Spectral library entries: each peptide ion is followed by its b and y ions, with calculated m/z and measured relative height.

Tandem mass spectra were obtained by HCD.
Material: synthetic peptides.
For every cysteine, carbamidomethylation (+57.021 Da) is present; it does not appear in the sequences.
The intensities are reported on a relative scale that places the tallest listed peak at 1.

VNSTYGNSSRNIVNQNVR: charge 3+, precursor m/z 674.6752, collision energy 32
175.119,0.07(y1) 214.119,0.22(b2) 274.187,0.01(y2) 301.151,0.05(b3) 315.670,0.01(y5^2+) 388.230,0.02(y3) 402.198,0.01(b4) 516.289,0.02(y4) 556.818,0.01(y9^2+) 565.262,0.01(b5)
590.771,0.01(b11^2+) 600.334,0.04(y10^2+) 630.332,0.12(y5) 643.850,0.07(y11^2+) 647.313,0.01(b12^2+) 700.871,0.10(y12^2+) 729.382,0.74(y13^2+) 810.914,0.71(y14^2+) 823.358,0.01(b8) 842.484,0.02(y7)
861.438,0.37(y15^2+) 904.954,1.00(y16^2+) 956.527,0.03(y8) 961.975,0.37(y17^2+) 1180.534,0.01(b11) 1293.618,0.01(b12) 1634.788,0.01(b15)

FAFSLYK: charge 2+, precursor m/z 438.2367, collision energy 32
147.113,0.81(y1) 219.113,0.43(b2) 310.176,0.70(y2) 423.260,0.22(y3) 510.292,0.35(y4) 657.361,1.00(y5) 728.398,0.72(y6)

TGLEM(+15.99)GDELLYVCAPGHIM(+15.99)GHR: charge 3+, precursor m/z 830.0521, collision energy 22
272.160,0.11(b3) 401.203,0.14(b4) 460.730,0.10(y8^2+) 548.238,0.11(b5) 576.263,0.22(y10^2+) 625.798,0.09(y11^2+) 707.329,0.28(y12^2+) 763.871,0.15(y13^2+) 820.413,0.09(y14^2+) 884.935,0.09(y15^2+)
920.452,0.27(y8) 942.448,0.10(y16^2+) 970.959,0.76(y17^2+) 1044.477,1.00(y18^2+) 1108.998,0.15(y19^2+)

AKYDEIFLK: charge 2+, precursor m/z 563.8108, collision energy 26
147.113,0.08(y1) 200.139,0.29(b2) 260.197,0.05(y2) 363.203,0.06(b3) 407.265,0.07(y3) 464.245,0.01(y7^2+) 478.230,0.03(b4) 520.349,0.04(y4) 528.292,0.20(y8^2+) 607.272,0.02(b5)
649.392,0.06(y5) 720.356,0.04(b6) 764.419,0.17(y6) 867.425,0.05(b7) 927.482,1.00(y7) 980.509,0.07(b8) 1055.577,0.01(y8)

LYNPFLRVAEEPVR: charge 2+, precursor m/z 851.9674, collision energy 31
175.119,0.83(y1) 274.187,0.14(y2) 277.155,0.28(b2) 371.240,1.00(y3) 391.198,0.17(b3) 500.283,0.88(y4) 629.325,0.05(y5) 656.872,0.20(y11^2+) 700.362,0.13(y6) 713.894,0.10(y12^2+)
795.425,0.05(y13^2+) 799.431,0.21(y7) 904.504,0.04(b7) 1074.609,0.04(b9) 1203.652,0.66(b10) 1332.695,0.64(b11) 1528.816,0.17(b13)

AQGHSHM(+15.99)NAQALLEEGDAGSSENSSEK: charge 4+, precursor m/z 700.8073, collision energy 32
147.113,0.10(y1) 200.103,0.05(b2) 257.124,0.02(b3) 276.155,0.04(y2) 360.154,0.01(b10^3+) 363.187,0.07(y3) 390.672,0.03(y7^2+) 394.183,0.01(b4) 434.188,0.02(y8^2+) 440.180,0.03(b8^2+)
450.219,0.08(y4) 475.698,0.11(b9^2+) 498.217,0.03(y10^2+) 539.728,0.31(b10^2+) 545.251,0.02(b15^3+) 564.258,0.17(b16^3+) 564.262,0.17(y5) 575.246,1.00(b11^2+) 626.280,0.03(b18^3+) 631.788,0.66(b12^2+)
688.330,0.31(b13^2+) 693.305,0.16(y6) 752.852,0.25(b14^2+) 765.310,0.02(b7) 780.337,0.29(y7) 817.373,0.07(b15^2+) 845.884,0.03(b16^2+) 861.887,0.01(y17^2+) 867.369,0.19(y8) 903.397,0.11(b17^2+)
924.391,0.46(y9) 938.916,0.05(b18^2+) 950.390,0.05(b9) 967.427,0.02(b19^2+) 995.428,0.10(y10) 1078.448,0.03(b10) 1110.455,0.03(y11) 1149.485,0.08(b11) 1167.476,0.05(y12) 1262.569,0.05(b12)
1296.519,0.02(y13) 1375.654,0.02(b13)

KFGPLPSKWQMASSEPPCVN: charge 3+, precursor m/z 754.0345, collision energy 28
133.061,0.47(y1) 232.129,0.17(y2) 276.171,0.03(b2) 333.192,0.03(b3) 489.213,0.07(y4) 543.329,0.14(b5) 586.265,0.33(y5) 686.366,0.06(b12^2+) 729.882,0.05(b13^2+) 773.398,0.08(b14^2+)
837.919,1.00(b15^2+) 886.445,0.20(b16^2+) 1014.987,0.22(b18^2+) 1064.521,0.05(b19^2+)

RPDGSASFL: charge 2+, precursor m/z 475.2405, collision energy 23
132.102,0.45(y1) 254.161,0.02(b2) 279.170,0.32(y2) 292.643,0.01(b6^2+) 336.159,0.09(b7^2+) 366.202,0.03(y3) 369.188,0.02(b3) 409.693,0.11(b8^2+) 426.210,0.01(b4) 437.239,0.01(y4)
513.242,0.02(b5) 584.279,0.17(b6) 671.311,0.87(b7) 818.379,1.00(b8)

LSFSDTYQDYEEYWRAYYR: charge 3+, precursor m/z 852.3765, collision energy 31
175.119,0.18(y1) 201.123,0.31(b2) 338.182,0.02(y2) 435.224,0.06(b4) 539.267,0.07(y7^2+) 550.251,0.02(b5) 572.283,0.06(y4) 603.788,0.13(y8^2+) 668.309,0.07(y9^2+) 749.841,0.57(y10^2+)
807.355,0.36(y11^2+) 871.384,0.56(y12^2+) 952.916,0.54(y13^2+) 1003.439,0.76(y14^2+) 1060.953,0.56(y15^2+) 1077.526,0.02(y7) 1104.469,1.00(y16^2+) 1178.003,0.45(y17^2+) 1221.519,0.30(y18^2+)

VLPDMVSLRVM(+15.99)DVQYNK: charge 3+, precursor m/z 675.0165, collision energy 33
147.113,1.00(y1) 213.160,0.61(b2) 261.156,0.85(y2) 424.219,0.55(y3) 552.278,0.17(y4) 641.335,0.12(y10^2+) 651.346,0.38(y5) 684.851,0.74(y11^2+) 734.385,0.59(y12^2+) 799.905,0.76(y13^2+)
800.415,0.69(b14^2+) 857.419,0.88(y14^2+) 905.945,0.68(y15^2+) 962.487,0.13(y16^2+)

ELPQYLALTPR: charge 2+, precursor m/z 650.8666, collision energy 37
175.119,0.06(y1) 243.134,0.06(b2) 272.172,0.17(y2) 373.219,0.17(y3) 486.303,0.19(y4) 529.803,0.13(y9^2+) 557.341,0.54(y5) 670.425,0.55(y6) 833.488,1.00(y7) 961.547,0.31(y8)
1058.599,0.38(y9)

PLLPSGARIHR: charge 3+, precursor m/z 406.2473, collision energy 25
175.119,0.11(y1) 211.144,0.34(b2) 312.178,0.01(y2) 324.228,0.07(b3) 355.214,0.01(y6^2+) 398.730,0.02(y7^2+) 447.257,0.99(y8^2+) 503.799,1.00(y9^2+) 521.811,0.01(b10^2+) 560.341,0.59(y10^2+)
565.334,0.01(b6)

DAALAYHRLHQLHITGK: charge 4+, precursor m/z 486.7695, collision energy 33
147.113,0.17(y1) 187.071,1.00(b2) 204.134,0.32(y2) 258.108,0.35(b3) 278.166,0.05(y5^2+) 300.156,0.01(b8^3+) 305.182,0.46(y3) 334.708,0.01(y6^2+) 371.193,0.03(b4) 398.737,0.02(y7^2+)
401.575,0.01(y10^3+) 418.266,0.18(y4) 447.262,0.15(y11^3+) 467.267,0.04(y8^2+) 501.616,0.33(y12^3+) 523.809,0.02(y9^2+) 525.295,0.62(y13^3+) 547.299,0.02(b14^3+) 555.325,0.19(y5) 562.990,0.37(y14^3+)
586.669,0.25(y15^3+) 601.859,0.11(y10^2+) 610.348,0.01(y16^3+) 638.831,0.02(b11^2+) 668.409,0.10(y6) 670.389,0.34(y11^2+) 751.921,0.34(y12^2+) 787.439,0.53(y13^2+) 796.468,0.06(y7) 843.981,0.04(y14^2+)
933.526,0.03(y8) 1046.611,0.01(y9)